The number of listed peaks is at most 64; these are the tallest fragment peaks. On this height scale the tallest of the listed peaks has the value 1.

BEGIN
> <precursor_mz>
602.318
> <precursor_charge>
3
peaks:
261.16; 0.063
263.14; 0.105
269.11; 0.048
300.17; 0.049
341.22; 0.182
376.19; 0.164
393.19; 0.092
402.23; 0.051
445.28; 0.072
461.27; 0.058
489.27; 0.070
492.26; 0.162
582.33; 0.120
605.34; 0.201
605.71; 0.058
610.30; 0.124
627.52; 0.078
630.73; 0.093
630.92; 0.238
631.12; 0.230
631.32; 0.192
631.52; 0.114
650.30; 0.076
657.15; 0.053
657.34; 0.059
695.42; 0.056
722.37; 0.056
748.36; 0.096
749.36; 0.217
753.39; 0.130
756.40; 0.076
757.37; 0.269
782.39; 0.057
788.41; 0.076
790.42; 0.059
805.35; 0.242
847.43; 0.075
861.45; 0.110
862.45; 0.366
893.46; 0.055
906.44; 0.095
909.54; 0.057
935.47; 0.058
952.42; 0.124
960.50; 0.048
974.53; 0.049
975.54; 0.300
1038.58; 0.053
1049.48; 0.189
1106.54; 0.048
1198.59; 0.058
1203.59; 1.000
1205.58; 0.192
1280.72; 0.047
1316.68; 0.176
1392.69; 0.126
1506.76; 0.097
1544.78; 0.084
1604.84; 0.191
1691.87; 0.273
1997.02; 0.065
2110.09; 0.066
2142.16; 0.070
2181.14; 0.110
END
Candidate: LFDIIPGMQVC(+57.02)DLKR [near certain, 99%]
Formula: C80H133N21O22S2
Calculated monoisotopic mass: 1803.9375 Da
Explained intensity: 24%
Cleavages seen: 7 of 14
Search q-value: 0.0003
Neutral mass: 1803.932 Da
Residues whose order the peaks leave open: G7-Q9, V10-R15
Explained peaks: 261.16: b2+; 376.19: b3+; 461.27: a4+; 489.27: b4+; 790.42: y6+; 1106.54: y9+; 1203.59: y10+; 1316.68: y11+; 1544.78: y13+; 1691.87: y14+

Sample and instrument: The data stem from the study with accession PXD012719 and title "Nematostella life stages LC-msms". Sample species: Nematostella vectensis. Digestion enzyme: trypsin. MS used: Q Exactive. Peaks come from MaxQuant's processed lists, in which most multiply charged fragments are given as 1+.